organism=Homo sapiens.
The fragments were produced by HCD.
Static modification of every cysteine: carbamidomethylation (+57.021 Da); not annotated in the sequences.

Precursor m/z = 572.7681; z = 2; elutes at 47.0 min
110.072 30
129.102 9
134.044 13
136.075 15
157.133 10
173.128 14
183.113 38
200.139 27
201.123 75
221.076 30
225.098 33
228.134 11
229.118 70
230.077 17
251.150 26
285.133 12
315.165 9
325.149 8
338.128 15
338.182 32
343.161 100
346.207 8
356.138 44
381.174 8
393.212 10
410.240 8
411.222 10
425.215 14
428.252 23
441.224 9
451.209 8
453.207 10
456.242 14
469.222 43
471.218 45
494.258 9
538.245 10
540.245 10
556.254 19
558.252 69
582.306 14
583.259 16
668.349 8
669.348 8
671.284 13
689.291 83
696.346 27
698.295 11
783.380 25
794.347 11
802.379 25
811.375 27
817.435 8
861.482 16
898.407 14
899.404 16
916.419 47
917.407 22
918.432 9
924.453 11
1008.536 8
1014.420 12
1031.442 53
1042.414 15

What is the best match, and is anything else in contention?
  LDNLMSHLSD - near certain

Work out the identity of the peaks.
- y1, 134.044
- y2, 221.076
- y4, 471.218
- y5, 558.252
- y6, 689.291
- y7, 802.379
- y8, 916.419
- y9, 1031.442
- b2, 229.118
- b3, 343.161
- b4, 456.242
- b7, 811.375
- b8, 924.453
- y4-18, 453.207
- y5-18, 540.245
- y6-18, 671.284
- y8-18, 898.407
- y9-17, 1014.420
- b3-18, 325.149
- b7-17, 794.347
- a2, 201.123
- a3, 315.165
- a4, 428.252
- a7, 783.380
- int(NL-28), 200.139
- int(SH), 225.098
- int(NL), 228.134
- int(DN), 230.077
- int(HL), 251.150
- int(MSH-18), 338.128
- int(SHL), 338.182
- int(MSH), 356.138
- int(SHLS), 425.215
- int(LMSH), 469.222
- immonium H, 110.072
- y8-18 iso1, 899.404

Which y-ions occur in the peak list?
y1, y2, y4, y5, y6, y7, y8 and y9.

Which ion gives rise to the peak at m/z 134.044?
m/z 134.044 is assigned as y1, that is, the last residue (D), charge 1+.

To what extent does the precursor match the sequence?
theoretical_mz=572.7688; error=-1.2 ppm.

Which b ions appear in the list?
b2, b3, b4, b7 and b8.